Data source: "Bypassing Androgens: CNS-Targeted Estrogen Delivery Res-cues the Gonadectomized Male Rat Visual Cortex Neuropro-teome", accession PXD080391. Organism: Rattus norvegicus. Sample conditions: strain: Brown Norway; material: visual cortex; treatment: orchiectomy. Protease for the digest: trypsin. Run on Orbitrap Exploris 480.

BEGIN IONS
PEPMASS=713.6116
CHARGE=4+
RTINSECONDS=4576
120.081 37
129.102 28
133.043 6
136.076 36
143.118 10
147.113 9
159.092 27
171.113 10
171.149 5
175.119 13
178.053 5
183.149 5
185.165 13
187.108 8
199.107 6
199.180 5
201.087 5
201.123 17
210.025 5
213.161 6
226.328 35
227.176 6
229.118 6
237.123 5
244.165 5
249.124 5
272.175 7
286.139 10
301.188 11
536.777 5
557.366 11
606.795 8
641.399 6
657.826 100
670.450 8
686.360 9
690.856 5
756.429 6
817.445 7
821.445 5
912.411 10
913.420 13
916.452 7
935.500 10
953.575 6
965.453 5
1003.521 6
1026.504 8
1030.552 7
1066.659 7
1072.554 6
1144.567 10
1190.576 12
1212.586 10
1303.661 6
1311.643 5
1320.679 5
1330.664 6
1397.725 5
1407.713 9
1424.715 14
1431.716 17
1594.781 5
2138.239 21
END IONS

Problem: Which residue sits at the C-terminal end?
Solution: Lysine, K.

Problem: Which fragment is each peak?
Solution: y1 (147.113), y2 (244.165), y3 (301.188), y7 (641.399), y8 (756.429), y9 (916.452), y11 (1144.567), b2 (199.107), b10 (1030.552), b11 (1190.576), b12 (1303.661), b13 (1431.716), b14 (1594.781), y1-H2O (129.102), a2 (171.113), int. N[Deamidated]GI (286.139), C(cam) immonium (133.043), Y immonium (136.076)

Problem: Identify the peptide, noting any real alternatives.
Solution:
* TPPQRPAPQGC[Carbamidomethyl]LQYILDC[Carbamidomethyl]N[Deamidated]GIAVGPK [secure]

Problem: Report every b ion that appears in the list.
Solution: b2, b10, b11, b12, b13 and b14.

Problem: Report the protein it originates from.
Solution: Synapsin-2 (Syn2, A6IKY0), residues 449 to 474.